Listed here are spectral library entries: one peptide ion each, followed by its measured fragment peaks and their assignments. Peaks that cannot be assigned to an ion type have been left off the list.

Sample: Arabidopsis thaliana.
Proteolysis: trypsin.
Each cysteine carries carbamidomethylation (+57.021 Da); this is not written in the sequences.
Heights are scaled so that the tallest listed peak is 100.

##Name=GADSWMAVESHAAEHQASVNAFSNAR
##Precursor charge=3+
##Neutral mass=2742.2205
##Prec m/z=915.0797
MZ & I(rel) & assignment \\
159.0903 & 26 & imm. W \\
175.1180 & 30 & y1 \\
244.0928 & 20 & b3 \\
246.1558 & 22 & y2 \\
489.2092 & 35 & a5 \\
499.1898 & 33 & b5-H2O \\
517.1990 & 20 & b5 \\
594.2938 & 20 & y5 \\
651.3158 & 21 & y12^2+ \\
779.3760 & 44 & y7 \\
878.4438 & 28 & y8 \\
898.9221 & 46 & y17^2+ \\
963.4482 & 29 & y18^2+ \\
965.4720 & 51 & y9 \\
1012.9823 & 47 & y19^2+ \\
1036.5118 & 68 & y10 \\
1039.4922 & 18 & y20-H2O^2+ \\
1048.4984 & 100 & y20^2+ \\
1114.0173 & 69 & y21^2+ \\
1164.5709 & 53 & y11 \\
1301.6307 & 42 & y12 \\
1430.6849 & 27 & y13 \\
1501.7075 & 42 & y14 \\
1572.7358 & 39 & y15 \\
$$$$
How sure: 99%